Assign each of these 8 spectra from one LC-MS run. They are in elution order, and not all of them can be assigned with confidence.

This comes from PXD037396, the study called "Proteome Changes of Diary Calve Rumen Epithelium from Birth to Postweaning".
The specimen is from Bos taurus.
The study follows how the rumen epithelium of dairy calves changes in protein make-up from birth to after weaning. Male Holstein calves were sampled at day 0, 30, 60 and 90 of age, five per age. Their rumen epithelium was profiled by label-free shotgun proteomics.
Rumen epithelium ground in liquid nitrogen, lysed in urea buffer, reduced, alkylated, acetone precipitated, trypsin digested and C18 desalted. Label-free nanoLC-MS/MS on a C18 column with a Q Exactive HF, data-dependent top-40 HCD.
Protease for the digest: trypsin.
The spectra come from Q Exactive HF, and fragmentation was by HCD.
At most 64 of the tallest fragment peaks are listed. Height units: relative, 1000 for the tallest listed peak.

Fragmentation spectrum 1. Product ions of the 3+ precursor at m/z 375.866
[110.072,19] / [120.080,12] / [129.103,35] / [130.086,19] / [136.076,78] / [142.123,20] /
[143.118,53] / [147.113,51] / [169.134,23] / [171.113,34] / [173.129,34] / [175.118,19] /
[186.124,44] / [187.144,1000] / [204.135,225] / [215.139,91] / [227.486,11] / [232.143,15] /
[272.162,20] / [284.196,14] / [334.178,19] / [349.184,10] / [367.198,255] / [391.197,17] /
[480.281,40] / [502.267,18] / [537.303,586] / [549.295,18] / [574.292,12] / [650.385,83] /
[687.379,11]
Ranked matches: {"VAMHILNN[Deamidated]GR": "weak", "VAMHILN[Deamidated]NGR": "very weak"}
Positional isomers that this scan does not fully resolve.
Peaks accounted for (top candidate):
[110.072,19] (imm(H)) / [120.080,12] (?) / [129.103,35] (?) / [130.086,19] (?) / [136.076,78] (?) / [142.123,20] (?) /
[143.118,53] (a2) / [147.113,51] (?) / [169.134,23] (?) / [171.113,34] (b2) / [173.129,34] (?) / [175.118,19] (y1) /
[186.124,44] (?) / [187.144,1000] (?) / [204.135,225] (?) / [215.139,91] (?) / [227.486,11] (?) / [232.143,15] (y2) /
[272.162,20] (?) / [284.196,14] (?) / [334.178,19] (?) / [349.184,10] (?) / [367.198,255] (?) / [391.197,17] (?) /
[480.281,40] (?) / [502.267,18] (?) / [537.303,586] (?) / [549.295,18] (?) / [574.292,12] (y5) / [650.385,83] (?) /
[687.379,11] (y6)

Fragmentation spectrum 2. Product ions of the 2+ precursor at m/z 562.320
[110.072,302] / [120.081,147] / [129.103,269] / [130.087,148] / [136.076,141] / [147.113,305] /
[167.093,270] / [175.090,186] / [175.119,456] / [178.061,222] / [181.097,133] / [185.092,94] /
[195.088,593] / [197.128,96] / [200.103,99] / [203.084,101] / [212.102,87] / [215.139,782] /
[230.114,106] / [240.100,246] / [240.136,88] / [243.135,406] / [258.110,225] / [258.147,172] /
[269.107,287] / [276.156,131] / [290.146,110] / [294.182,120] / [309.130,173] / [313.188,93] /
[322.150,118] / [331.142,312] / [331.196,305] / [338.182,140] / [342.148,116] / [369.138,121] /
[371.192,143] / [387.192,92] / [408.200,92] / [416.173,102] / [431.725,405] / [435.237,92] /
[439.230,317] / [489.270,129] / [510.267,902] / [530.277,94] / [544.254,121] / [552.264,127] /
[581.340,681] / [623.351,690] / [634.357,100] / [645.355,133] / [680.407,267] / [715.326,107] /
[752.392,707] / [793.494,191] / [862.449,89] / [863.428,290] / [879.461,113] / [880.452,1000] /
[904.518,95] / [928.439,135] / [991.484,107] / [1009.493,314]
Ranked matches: {"MAQLVPSHIK": "very strong"}
Chemical formula: C50H86N14O13S
Species: Bos taurus
Cleavage: one end was not made by the enzyme
Peaks accounted for:
[110.072,302] (imm(H)) / [120.081,147] (?) / [129.103,269] (y1-H2O) / [130.087,148] (y1-NH3) / [136.076,141] (?) / [147.113,305] (y1) /
[167.093,270] (?) / [175.090,186] (a2) / [175.119,456] (?) / [178.061,222] (?) / [181.097,133] (?) / [185.092,94] (?) /
[195.088,593] (?) / [197.128,96] (?) / [200.103,99] (?) / [203.084,101] (b2) / [212.102,87] (?) / [215.139,782] (?) /
[230.114,106] (?) / [240.100,246] (?) / [240.136,88] (?) / [243.135,406] (?) / [258.110,225] (?) / [258.147,172] (?) /
[269.107,287] (?) / [276.156,131] (?) / [290.146,110] (?) / [294.182,120] (?) / [309.130,173] (?) / [313.188,93] (?) /
[322.150,118] (?) / [331.142,312] (b3) / [331.196,305] (?) / [338.182,140] (?) / [342.148,116] (?) / [369.138,121] (?) /
[371.192,143] (?) / [387.192,92] (?) / [408.200,92] (?) / [416.173,102] (?) / [431.725,405] (?) / [435.237,92] (?) /
[439.230,317] (?) / [489.270,129] (b9(2+)) / [510.267,902] (?) / [530.277,94] (?) / [544.254,121] (?) / [552.264,127] (?) /
[581.340,681] (y5) / [623.351,690] (?) / [634.357,100] (?) / [645.355,133] (?) / [680.407,267] (y6) / [715.326,107] (?) /
[752.392,707] (?) / [793.494,191] (y7) / [862.449,89] (?) / [863.428,290] (?) / [879.461,113] (?) / [880.452,1000] (?) /
[904.518,95] (y8-NH3) / [928.439,135] (?) / [991.484,107] (?) / [1009.493,314] (?)

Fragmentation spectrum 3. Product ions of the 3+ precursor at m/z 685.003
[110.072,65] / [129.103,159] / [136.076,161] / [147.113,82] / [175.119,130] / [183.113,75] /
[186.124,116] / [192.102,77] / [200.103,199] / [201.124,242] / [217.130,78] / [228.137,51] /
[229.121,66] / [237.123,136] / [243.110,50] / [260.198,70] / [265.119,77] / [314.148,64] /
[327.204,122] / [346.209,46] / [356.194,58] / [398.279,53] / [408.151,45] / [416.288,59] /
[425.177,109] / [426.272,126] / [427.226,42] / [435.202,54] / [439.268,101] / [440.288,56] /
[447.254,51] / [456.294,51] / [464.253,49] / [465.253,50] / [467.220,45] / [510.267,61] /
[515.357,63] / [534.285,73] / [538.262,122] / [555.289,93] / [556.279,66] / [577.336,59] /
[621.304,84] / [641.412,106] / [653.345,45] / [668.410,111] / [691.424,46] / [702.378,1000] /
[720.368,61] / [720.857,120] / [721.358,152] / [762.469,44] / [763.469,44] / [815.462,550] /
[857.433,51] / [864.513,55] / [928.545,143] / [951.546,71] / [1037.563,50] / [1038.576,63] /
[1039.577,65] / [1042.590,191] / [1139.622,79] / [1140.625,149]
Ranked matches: {"YTYGKPMQGVAHVSVC[Carbamidomethyl]QK": "strong"}
Chemical formula: C90H141N25O26S2
Species: Bos taurus
Peaks accounted for:
[110.072,65] (imm(H)) / [129.103,159] (y1-H2O) / [136.076,161] (imm(Y)) / [147.113,82] (y1) / [175.119,130] (?) / [183.113,75] (?) /
[186.124,116] (?) / [192.102,77] (?) / [200.103,199] (?) / [201.124,242] (?) / [217.130,78] (?) / [228.137,51] (?) /
[229.121,66] (?) / [237.123,136] (a2) / [243.110,50] (?) / [260.198,70] (?) / [265.119,77] (b2) / [314.148,64] (?) /
[327.204,122] (?) / [346.209,46] (?) / [356.194,58] (?) / [398.279,53] (?) / [408.151,45] (?) / [416.288,59] (?) /
[425.177,109] (?) / [426.272,126] (?) / [427.226,42] (?) / [435.202,54] (y3) / [439.268,101] (?) / [440.288,56] (?) /
[447.254,51] (?) / [456.294,51] (?) / [464.253,49] (?) / [465.253,50] (?) / [467.220,45] (?) / [510.267,61] (?) /
[515.357,63] (?) / [534.285,73] (?) / [538.262,122] (?) / [555.289,93] (?) / [556.279,66] (?) / [577.336,59] (?) /
[621.304,84] (y5) / [641.412,106] (?) / [653.345,45] (?) / [668.410,111] (?) / [691.424,46] (?) / [702.378,1000] (?) /
[720.368,61] (y6) / [720.857,120] (y13(2+)) / [721.358,152] (y13(2+)+i) / [762.469,44] (?) / [763.469,44] (?) / [815.462,550] (?) /
[857.433,51] (y7) / [864.513,55] (?) / [928.545,143] (?) / [951.546,71] (?) / [1037.563,50] (?) / [1038.576,63] (?) /
[1039.577,65] (?) / [1042.590,191] (?) / [1139.622,79] (?) / [1140.625,149] (?)

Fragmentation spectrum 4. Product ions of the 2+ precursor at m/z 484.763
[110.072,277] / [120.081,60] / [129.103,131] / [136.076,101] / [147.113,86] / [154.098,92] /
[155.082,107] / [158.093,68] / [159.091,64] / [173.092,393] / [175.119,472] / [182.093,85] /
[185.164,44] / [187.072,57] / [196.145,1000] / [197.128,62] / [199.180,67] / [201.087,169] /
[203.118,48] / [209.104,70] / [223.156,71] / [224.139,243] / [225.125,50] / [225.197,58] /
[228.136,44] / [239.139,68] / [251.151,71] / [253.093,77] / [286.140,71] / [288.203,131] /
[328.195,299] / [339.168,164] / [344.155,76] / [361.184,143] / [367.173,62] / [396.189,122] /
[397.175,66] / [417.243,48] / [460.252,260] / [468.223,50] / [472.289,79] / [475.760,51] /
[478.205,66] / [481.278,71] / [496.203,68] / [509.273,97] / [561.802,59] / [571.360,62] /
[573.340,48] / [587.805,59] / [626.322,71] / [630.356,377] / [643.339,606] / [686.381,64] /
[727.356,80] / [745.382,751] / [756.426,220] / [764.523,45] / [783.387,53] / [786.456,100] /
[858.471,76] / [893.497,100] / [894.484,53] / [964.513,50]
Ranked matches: unassigned

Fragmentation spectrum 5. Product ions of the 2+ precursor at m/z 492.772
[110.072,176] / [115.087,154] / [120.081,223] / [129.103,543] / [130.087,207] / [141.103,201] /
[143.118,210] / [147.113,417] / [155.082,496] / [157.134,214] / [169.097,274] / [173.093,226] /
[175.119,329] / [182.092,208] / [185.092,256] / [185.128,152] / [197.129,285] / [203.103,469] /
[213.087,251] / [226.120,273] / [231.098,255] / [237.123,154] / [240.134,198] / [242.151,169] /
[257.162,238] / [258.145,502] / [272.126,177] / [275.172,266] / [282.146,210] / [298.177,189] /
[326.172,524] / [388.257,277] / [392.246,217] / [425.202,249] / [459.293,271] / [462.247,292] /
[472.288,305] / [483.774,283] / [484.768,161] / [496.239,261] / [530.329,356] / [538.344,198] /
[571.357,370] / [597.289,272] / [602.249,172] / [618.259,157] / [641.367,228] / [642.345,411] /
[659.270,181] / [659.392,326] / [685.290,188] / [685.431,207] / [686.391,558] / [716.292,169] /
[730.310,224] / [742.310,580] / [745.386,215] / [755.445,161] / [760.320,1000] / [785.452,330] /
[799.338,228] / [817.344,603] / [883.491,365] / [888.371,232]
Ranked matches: {"TELE[Dehydrated]AALQK": "moderate"}
Peaks accounted for:
[110.072,176] (?) / [115.087,154] (?) / [120.081,223] (?) / [129.103,543] (y1-H2O) / [130.087,207] (y1-NH3) / [141.103,201] (?) /
[143.118,210] (?) / [147.113,417] (y1) / [155.082,496] (?) / [157.134,214] (?) / [169.097,274] (?) / [173.093,226] (?) /
[175.119,329] (?) / [182.092,208] (?) / [185.092,256] (?) / [185.128,152] (?) / [197.129,285] (?) / [203.103,469] (a2) /
[213.087,251] (b2-H2O) / [226.120,273] (?) / [231.098,255] (b2) / [237.123,154] (?) / [240.134,198] (?) / [242.151,169] (?) /
[257.162,238] (y2-H2O) / [258.145,502] (y2-NH3) / [272.126,177] (?) / [275.172,266] (y2) / [282.146,210] (?) / [298.177,189] (?) /
[326.172,524] (b3-H2O) / [388.257,277] (y3) / [392.246,217] (?) / [425.202,249] (internal ELE[Dehydrated]A) / [459.293,271] (y4) / [462.247,292] (?) /
[472.288,305] (?) / [483.774,283] (prec-H2O(2+)) / [484.768,161] (?) / [496.239,261] (?) / [530.329,356] (y5) / [538.344,198] (?) /
[571.357,370] (?) / [597.289,272] (b6) / [602.249,172] (?) / [618.259,157] (?) / [641.367,228] (y6) / [642.345,411] (?) /
[659.270,181] (?) / [659.392,326] (?) / [685.290,188] (?) / [685.431,207] (?) / [686.391,558] (?) / [716.292,169] (?) /
[730.310,224] (?) / [742.310,580] (?) / [745.386,215] (?) / [755.445,161] (?) / [760.320,1000] (?) / [785.452,330] (?) /
[799.338,228] (?) / [817.344,603] (?) / [883.491,365] (y8) / [888.371,232] (?)

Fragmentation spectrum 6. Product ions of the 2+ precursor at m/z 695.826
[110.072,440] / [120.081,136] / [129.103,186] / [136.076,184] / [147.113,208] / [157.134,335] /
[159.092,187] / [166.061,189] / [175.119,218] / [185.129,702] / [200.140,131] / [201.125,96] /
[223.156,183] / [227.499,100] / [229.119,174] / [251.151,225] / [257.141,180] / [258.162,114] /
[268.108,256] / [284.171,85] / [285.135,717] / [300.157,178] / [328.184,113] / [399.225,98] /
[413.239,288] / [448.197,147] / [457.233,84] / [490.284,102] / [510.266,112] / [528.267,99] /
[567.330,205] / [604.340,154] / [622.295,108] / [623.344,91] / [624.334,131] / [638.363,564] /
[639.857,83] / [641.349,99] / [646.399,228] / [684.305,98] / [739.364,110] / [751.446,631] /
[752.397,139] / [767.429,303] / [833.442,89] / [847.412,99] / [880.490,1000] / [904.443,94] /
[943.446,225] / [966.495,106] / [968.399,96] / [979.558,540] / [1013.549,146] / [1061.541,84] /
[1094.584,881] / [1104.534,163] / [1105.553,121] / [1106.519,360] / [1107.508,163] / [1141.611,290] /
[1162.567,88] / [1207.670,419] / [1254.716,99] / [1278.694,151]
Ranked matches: {"FHYGFN[Deamidated]SNYLK": "strong"}
Chemical formula: C67H87N15O18
Species: Bos taurus
Peaks accounted for:
[110.072,440] (imm(H)) / [120.081,136] (imm(F)) / [129.103,186] (y1-H2O) / [136.076,184] (imm(Y)) / [147.113,208] (y1) / [157.134,335] (?) /
[159.092,187] (?) / [166.061,189] (?) / [175.119,218] (?) / [185.129,702] (?) / [200.140,131] (?) / [201.125,96] (?) /
[223.156,183] (?) / [227.499,100] (?) / [229.119,174] (?) / [251.151,225] (?) / [257.141,180] (a2) / [258.162,114] (?) /
[268.108,256] (?) / [284.171,85] (?) / [285.135,717] (b2) / [300.157,178] (?) / [328.184,113] (?) / [399.225,98] (?) /
[413.239,288] (?) / [448.197,147] (b3) / [457.233,84] (?) / [490.284,102] (?) / [510.266,112] (?) / [528.267,99] (?) /
[567.330,205] (?) / [604.340,154] (?) / [622.295,108] (y10(2+)) / [623.344,91] (?) / [624.334,131] (y5) / [638.363,564] (?) /
[639.857,83] (?) / [641.349,99] (?) / [646.399,228] (?) / [684.305,98] (?) / [739.364,110] (y6) / [751.446,631] (?) /
[752.397,139] (?) / [767.429,303] (?) / [833.442,89] (?) / [847.412,99] (?) / [880.490,1000] (?) / [904.443,94] (?) /
[943.446,225] (y8) / [966.495,106] (?) / [968.399,96] (b8) / [979.558,540] (?) / [1013.549,146] (?) / [1061.541,84] (?) /
[1094.584,881] (?) / [1104.534,163] (?) / [1105.553,121] (?) / [1106.519,360] (y9) / [1107.508,163] (?) / [1141.611,290] (?) /
[1162.567,88] (?) / [1207.670,419] (?) / [1254.716,99] (?) / [1278.694,151] (?)

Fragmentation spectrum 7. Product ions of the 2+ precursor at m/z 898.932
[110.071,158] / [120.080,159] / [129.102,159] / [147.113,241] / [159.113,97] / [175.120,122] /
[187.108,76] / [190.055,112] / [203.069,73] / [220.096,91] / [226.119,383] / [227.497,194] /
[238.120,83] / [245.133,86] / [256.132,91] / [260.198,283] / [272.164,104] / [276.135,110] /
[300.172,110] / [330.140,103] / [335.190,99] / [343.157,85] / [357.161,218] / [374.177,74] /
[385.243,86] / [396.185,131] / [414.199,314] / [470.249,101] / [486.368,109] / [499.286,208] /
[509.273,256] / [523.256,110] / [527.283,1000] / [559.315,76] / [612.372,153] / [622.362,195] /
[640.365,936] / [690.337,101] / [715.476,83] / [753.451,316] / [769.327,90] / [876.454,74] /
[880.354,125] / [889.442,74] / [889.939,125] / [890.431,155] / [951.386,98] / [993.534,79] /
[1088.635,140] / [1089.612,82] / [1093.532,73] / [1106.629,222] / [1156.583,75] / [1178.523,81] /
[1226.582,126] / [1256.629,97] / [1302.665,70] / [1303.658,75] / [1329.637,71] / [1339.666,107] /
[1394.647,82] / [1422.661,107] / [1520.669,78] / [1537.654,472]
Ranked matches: {"SNQQLENDLNLMDIK, carrying a sodium ion in place of a proton (+21.982 Da) at an undetermined site": "strong"}
Species: Bos taurus
Peaks accounted for:
[110.071,158] (?) / [120.080,159] (?) / [129.102,159] (y1-H2O) / [147.113,241] (y1) / [159.113,97] (?) / [175.120,122] (?) /
[187.108,76] (?) / [190.055,112] (?) / [203.069,73] (?) / [220.096,91] (?) / [226.119,383] (?) / [227.497,194] (?) /
[238.120,83] (?) / [245.133,86] (?) / [256.132,91] (?) / [260.198,283] (y2) / [272.164,104] (?) / [276.135,110] (?) /
[300.172,110] (?) / [330.140,103] (b3) / [335.190,99] (?) / [343.157,85] (?) / [357.161,218] (?) / [374.177,74] (?) /
[385.243,86] (?) / [396.185,131] (?) / [414.199,314] (?) / [470.249,101] (?) / [486.368,109] (?) / [499.286,208] (?) /
[509.273,256] (?) / [523.256,110] (?) / [527.283,1000] (?) / [559.315,76] (?) / [612.372,153] (?) / [622.362,195] (?) /
[640.365,936] (?) / [690.337,101] (?) / [715.476,83] (?) / [753.451,316] (?) / [769.327,90] (?) / [876.454,74] (?) /
[880.354,125] (?) / [889.442,74] (?) / [889.939,125] (prec-H2O(2+)) / [890.431,155] (prec-NH3(2+)) / [951.386,98] (b8) / [993.534,79] (?) /
[1088.635,140] (?) / [1089.612,82] (?) / [1093.532,73] (?) / [1106.629,222] (?) / [1156.583,75] (?) / [1178.523,81] (b10) /
[1226.582,126] (y10) / [1256.629,97] (?) / [1302.665,70] (?) / [1303.658,75] (?) / [1329.637,71] (?) / [1339.666,107] (y11) /
[1394.647,82] (a12) / [1422.661,107] (b12) / [1520.669,78] (?) / [1537.654,472] (b13)

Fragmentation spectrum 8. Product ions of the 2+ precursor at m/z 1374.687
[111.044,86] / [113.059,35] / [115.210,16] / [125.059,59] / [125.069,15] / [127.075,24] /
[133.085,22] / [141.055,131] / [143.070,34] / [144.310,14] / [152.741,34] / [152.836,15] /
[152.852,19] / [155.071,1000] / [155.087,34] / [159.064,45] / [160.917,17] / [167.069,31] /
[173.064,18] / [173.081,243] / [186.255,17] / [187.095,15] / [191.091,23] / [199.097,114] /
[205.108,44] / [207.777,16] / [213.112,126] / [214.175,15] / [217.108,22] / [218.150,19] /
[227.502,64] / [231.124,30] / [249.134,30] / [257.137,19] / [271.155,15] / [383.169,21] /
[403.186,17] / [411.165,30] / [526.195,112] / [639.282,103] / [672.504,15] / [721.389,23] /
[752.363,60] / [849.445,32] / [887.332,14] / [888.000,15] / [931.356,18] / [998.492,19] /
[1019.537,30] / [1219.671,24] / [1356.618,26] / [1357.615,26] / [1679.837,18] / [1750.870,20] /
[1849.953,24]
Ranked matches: {"C[Pyro-carbamidomethyl]GPIDILFVLDSSESIGLQNFEIAK": "very weak"}
Peaks accounted for:
[111.044,86] (?) / [113.059,35] (?) / [115.210,16] (?) / [125.059,59] (?) / [125.069,15] (?) / [127.075,24] (?) /
[133.085,22] (?) / [141.055,131] (?) / [143.070,34] (?) / [144.310,14] (?) / [152.741,34] (?) / [152.836,15] (?) /
[152.852,19] (?) / [155.071,1000] (?) / [155.087,34] (?) / [159.064,45] (?) / [160.917,17] (?) / [167.069,31] (?) /
[173.064,18] (?) / [173.081,243] (?) / [186.255,17] (?) / [187.095,15] (?) / [191.091,23] (?) / [199.097,114] (?) /
[205.108,44] (?) / [207.777,16] (?) / [213.112,126] (?) / [214.175,15] (?) / [217.108,22] (?) / [218.150,19] (y2) /
[227.502,64] (?) / [231.124,30] (?) / [249.134,30] (?) / [257.137,19] (?) / [271.155,15] (?) / [383.169,21] (?) /
[403.186,17] (?) / [411.165,30] (b4) / [526.195,112] (b5) / [639.282,103] (b6) / [672.504,15] (?) / [721.389,23] (y6) /
[752.363,60] (b7) / [849.445,32] (y7) / [887.332,14] (?) / [888.000,15] (?) / [931.356,18] (?) / [998.492,19] (b9) /
[1019.537,30] (y9) / [1219.671,24] (y11) / [1356.618,26] (?) / [1357.615,26] (?) / [1679.837,18] (?) / [1750.870,20] (y16) /
[1849.953,24] (y17)